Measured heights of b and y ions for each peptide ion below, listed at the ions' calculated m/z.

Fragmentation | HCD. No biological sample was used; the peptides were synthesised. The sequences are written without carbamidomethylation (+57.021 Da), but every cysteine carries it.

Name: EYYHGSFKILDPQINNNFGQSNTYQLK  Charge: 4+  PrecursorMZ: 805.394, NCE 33
147.11/38 y1
260.20/39 y2
293.11/19 b2
388.26/30 y3
484.24/5 b12^3+
551.32/41 y4
563.27/19 b9^2+
593.24/20 b4
619.81/13 b10^2+
640.65/4 b16^3+
650.26/9 b5
652.37/38 y5
677.33/33 b11^2+
707.34/6 y12^2+
725.85/11 b12^2+
727.68/5 b18^3+
737.29/13 b6
766.41/33 y6
789.88/51 b13^2+
818.39/5 b21^3+
846.43/24 b14^2+
853.44/88 y7
856.40/5 b22^3+
884.36/21 b7
903.45/13 b15^2+
960.47/13 b16^2+
981.50/19 y8
1012.45/21 b8
1017.49/5 b17^2+
1030.51/5 y26^3+
1038.52/100 y9
1125.54/11 b9
1185.59/14 y10
1238.62/18 b10
1353.65/48 b11
1578.76/6 b13

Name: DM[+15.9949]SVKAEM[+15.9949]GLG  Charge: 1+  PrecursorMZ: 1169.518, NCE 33
263.07/73 b2
350.10/62 b3
393.18/7 y4
449.17/40 b4
522.22/5 y5
577.27/15 b5
593.26/10 y6
648.30/89 b6
721.35/100 y7
777.34/74 b7
820.42/20 y8
907.46/21 y9
924.38/21 b8
981.40/6 b9
1054.49/11 y10
1094.49/10 b10

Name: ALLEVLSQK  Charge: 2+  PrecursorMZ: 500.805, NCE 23
147.11/3 y1
185.13/61 b2
275.17/3 y2
298.21/18 b3
362.20/26 y3
408.74/50 y7^2+
427.26/11 b4
465.29/9 y8^2+
475.29/22 y4
526.32/11 b5
574.36/38 y5
639.41/6 b6
703.40/62 y6
816.48/100 y7
929.57/2 y8

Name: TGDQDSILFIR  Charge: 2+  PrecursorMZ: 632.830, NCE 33
159.08/29 b2
175.12/29 y1
274.10/33 b3
288.20/27 y2
402.16/10 b4
435.27/65 y3
496.28/2 y8^2+
517.19/10 b5
548.36/89 y4
604.22/3 b6
661.44/40 y5
717.30/2 b7
748.47/88 y6
863.50/100 y7
991.56/32 y8
1090.54/2 b10
1106.58/18 y9
1163.61/12 y10

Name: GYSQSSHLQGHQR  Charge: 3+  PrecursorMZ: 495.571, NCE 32
175.12/5 y1
221.09/17 b2
303.18/6 y2
308.12/3 b3
369.70/2 y6^2+
438.23/15 y7^2+
440.24/4 y3
481.75/12 y8^2+
497.26/22 y4
525.27/38 y9^2+
589.29/9 y10^2+
625.32/27 y5
632.81/100 y11^2+
738.40/20 y6
875.46/6 y7
962.49/5 y8
1049.52/7 y9

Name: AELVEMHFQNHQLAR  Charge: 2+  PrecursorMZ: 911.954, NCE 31
175.12/25 y1
201.09/76 b2
246.16/16 y2
314.17/87 b3
359.24/16 y3
413.24/22 b4
487.30/21 y4
507.27/4 y8^2+
542.28/21 b5
575.80/46 y9^2+
624.36/24 y5
641.32/29 y10^2+
673.32/6 b6
705.84/25 y11^2+
732.84/4 b12^2+
738.40/34 y6
755.37/21 y12^2+
789.38/1 b13^2+
810.38/16 b7
811.91/21 y13^2+
824.90/1 b14^2+
866.46/57 y7
876.44/4 y14^2+
957.45/12 b8
1013.53/100 y8
1085.51/6 b9
1150.59/79 y9
1199.55/4 b10
1281.63/46 y10
1336.61/4 b11
1410.67/51 y11
1464.67/4 b12
1509.74/13 y12
1577.75/3 b13
1622.82/3 y13
1648.79/3 b14

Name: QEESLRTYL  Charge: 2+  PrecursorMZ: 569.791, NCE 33
132.10/22 y1
258.11/10 b2
295.17/11 y2
387.15/2 b3
422.71/3 b7^2+
441.24/1 y7^2+
504.24/35 b8^2+
552.31/38 y4
665.40/28 y5
743.37/1 b6
752.43/76 y6
844.42/3 b7
881.47/100 y7
1007.48/3 b8
1010.52/22 y8